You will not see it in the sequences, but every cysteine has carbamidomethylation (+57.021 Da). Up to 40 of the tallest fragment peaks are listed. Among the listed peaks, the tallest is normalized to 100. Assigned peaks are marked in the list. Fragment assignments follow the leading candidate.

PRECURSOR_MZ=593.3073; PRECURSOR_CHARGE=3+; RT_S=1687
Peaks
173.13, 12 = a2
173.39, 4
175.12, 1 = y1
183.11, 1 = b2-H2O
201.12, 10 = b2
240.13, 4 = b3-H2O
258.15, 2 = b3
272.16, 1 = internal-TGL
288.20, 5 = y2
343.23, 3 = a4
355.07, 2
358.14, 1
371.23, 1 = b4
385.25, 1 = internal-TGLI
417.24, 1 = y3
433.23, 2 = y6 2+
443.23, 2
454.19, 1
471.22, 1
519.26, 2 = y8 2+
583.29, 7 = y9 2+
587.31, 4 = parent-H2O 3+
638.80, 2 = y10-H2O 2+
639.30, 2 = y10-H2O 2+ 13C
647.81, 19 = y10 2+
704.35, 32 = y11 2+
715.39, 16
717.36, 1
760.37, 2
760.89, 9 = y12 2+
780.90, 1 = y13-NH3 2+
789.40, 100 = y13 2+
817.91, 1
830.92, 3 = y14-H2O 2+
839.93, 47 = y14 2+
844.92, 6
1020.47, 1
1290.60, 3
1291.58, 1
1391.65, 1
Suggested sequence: VTGLIEQGDRYEELR
Probability: 99%
Runners-up: none in contention
Monoisotopic mass: 1776.9006 Da
Error: -0.3 ppm
Matched intensity: 86%
Bond coverage: 11 of 14
Protein's organism: Ferrimicrobium acidiphilum
Measured neutral mass: 1776.900 Da

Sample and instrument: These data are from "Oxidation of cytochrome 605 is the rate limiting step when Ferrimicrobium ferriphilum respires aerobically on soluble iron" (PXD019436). Sample organism: Ferrimicrobium acidiphilum DSM 19497. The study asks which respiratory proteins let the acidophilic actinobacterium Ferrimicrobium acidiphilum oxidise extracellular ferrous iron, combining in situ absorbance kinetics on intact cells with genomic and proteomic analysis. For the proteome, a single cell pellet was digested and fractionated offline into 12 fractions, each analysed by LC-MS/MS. Sample details: run type: fraction series; strain: DSM 19497; material: cells; fraction: basic reverse phase fraction 07. Enzymatic digestion was performed using trypsin. Recorded with HCD fragmentation (instrument: Orbitrap Fusion).